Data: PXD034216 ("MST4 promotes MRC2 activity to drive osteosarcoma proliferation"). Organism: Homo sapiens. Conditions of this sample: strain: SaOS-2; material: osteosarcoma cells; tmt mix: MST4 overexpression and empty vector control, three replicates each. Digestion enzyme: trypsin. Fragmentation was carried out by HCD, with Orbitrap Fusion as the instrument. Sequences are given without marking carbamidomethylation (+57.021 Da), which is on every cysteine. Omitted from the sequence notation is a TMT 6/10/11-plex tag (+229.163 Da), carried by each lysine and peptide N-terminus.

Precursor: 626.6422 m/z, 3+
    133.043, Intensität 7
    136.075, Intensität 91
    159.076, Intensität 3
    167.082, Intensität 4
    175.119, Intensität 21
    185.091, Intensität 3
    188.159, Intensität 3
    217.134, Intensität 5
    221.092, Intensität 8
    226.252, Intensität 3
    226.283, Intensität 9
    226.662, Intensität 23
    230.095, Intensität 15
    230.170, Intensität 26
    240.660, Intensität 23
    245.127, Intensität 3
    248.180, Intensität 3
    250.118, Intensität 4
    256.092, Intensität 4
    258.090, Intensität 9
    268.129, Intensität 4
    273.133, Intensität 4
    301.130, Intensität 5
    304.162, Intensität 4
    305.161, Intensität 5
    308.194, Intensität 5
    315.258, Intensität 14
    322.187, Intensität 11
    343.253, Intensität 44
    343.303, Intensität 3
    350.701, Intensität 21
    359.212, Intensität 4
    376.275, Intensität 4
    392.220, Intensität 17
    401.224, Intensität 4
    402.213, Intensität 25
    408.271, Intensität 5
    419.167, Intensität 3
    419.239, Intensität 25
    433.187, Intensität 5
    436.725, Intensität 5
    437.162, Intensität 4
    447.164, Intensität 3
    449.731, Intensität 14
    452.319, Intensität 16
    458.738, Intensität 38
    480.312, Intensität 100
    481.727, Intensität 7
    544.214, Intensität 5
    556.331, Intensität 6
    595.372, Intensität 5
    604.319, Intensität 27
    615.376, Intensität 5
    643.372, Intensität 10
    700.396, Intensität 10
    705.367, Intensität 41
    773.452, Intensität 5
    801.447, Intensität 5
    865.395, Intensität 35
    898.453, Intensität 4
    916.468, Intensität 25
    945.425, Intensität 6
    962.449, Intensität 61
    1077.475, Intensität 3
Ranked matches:
#1 LHYGTDPCTGQPFR: 99%
Formula: C80[13C]4H125N22[15N]O24S
Error: -2.4 ppm
Cleavages seen: 12 of 13
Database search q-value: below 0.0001
Protein match: FAD synthase (FLAD1, Q8NFF5)
Identified fragments:
480.312,b(2)
136.075,immonium Y
962.449,y(8)
343.253,b(1)
705.367,y(6)
458.738,b(6) 2+
865.395,y(7)
604.319,y(5)
230.170,tag ion
916.468,b(6)
402.213,y(3)-NH3
419.239,y(3)
240.660,b(2) 2+
350.701,b(4) 2+
175.119,y(1)
392.220,b(5)-H2O 2+
452.319,a(2)
230.095,internal PC-CO
315.258,a(1)
449.731,b(6)-H2O 2+
322.187,y(2)
643.372,b(3)
700.396,b(4)
258.090,internal PC
221.092,internal YG
133.043,immonium C(cam)
481.727,y(8) 2+
945.425,y(8)-NH3
615.376,a(3)
544.214,internal PCTGQ
301.130,internal HY
801.447,b(5)
305.161,y(2)-NH3
217.134,internal PF-CO
773.452,a(5)
401.224,b(5) 2+
273.133,internal HY-CO
898.453,b(6)-H2O
1077.475,y(9)
159.076,internal GT
447.164,internal CTGQ
245.127,internal PF